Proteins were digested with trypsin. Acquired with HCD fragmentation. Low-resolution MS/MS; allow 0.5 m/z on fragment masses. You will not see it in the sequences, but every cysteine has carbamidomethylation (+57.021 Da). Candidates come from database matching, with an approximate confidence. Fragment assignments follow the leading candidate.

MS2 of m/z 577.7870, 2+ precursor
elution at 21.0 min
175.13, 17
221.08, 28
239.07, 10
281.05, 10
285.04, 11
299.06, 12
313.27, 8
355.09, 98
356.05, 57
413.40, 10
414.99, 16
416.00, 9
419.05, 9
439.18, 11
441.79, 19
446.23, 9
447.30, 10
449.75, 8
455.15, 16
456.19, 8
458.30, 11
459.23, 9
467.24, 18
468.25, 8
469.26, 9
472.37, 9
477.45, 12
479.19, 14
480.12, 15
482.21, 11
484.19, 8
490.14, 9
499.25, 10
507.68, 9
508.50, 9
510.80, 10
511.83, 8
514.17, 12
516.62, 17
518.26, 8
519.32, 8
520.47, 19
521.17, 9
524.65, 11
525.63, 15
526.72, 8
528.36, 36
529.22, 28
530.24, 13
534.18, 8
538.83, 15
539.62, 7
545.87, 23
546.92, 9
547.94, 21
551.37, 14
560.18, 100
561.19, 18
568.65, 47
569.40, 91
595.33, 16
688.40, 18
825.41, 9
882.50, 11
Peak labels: y1 (175.13), b4-NH3 (313.27), y7++ (413.40), y8++ (441.79), y4-NH3 (446.23), b5 (467.24), y9++ (477.45), y5 (560.18), y5 iso1 (561.19), prec-H2O++ (568.65), b6 (595.33), y6 (688.40), y7 (825.41), y8 (882.50)
Proposed sequence: NSAGHKPSSNR
Match probability: 99%
Calculated mass: 1153.5588 Da
Precursor mass error: +0.5 ppm
Intensity explained: 27%
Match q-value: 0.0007
Precursor neutral mass: 1153.559 Da